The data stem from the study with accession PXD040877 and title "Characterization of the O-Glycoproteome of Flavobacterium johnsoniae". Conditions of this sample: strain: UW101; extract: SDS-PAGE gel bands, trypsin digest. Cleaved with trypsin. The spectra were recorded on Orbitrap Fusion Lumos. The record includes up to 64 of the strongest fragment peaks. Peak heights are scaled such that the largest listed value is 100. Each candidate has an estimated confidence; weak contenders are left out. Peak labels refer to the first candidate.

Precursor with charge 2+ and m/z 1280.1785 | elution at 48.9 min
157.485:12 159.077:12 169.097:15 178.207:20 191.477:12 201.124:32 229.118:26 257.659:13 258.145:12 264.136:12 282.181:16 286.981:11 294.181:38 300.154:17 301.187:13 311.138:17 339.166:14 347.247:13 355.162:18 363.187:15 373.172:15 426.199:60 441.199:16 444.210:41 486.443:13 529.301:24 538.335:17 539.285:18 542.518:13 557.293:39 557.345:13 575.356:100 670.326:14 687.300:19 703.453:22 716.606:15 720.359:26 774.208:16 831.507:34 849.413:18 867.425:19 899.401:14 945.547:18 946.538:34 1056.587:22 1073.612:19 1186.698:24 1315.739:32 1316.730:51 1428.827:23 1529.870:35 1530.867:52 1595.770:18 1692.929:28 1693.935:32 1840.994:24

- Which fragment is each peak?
    159.077 internal-AS
  169.097 internal-PA
  201.124 a2
  229.118 b2
  258.145 internal-SGI
  282.181 internal-PAI
  294.181 y2
  300.154 b3
  311.138 internal-YF
  426.199 b5-18
  444.210 b5
  529.301 a6
  539.285 b6-18
  557.293 b6
  575.356 y5
  703.453 y6
  720.359 b7
  831.507 y8
  849.413 b8-18
  867.425 b8
  945.547 y9
  1056.587 y10-17
  1073.612 y10
  1186.698 y11
  1315.739 y12
  1428.827 y13
  1529.870 y14
  1530.867 y14 13C
  1692.929 y15
  1693.935 y15 13C

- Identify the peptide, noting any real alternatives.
  DLASGIYFYTIEIQNGAKPAIFK (prob. 99%)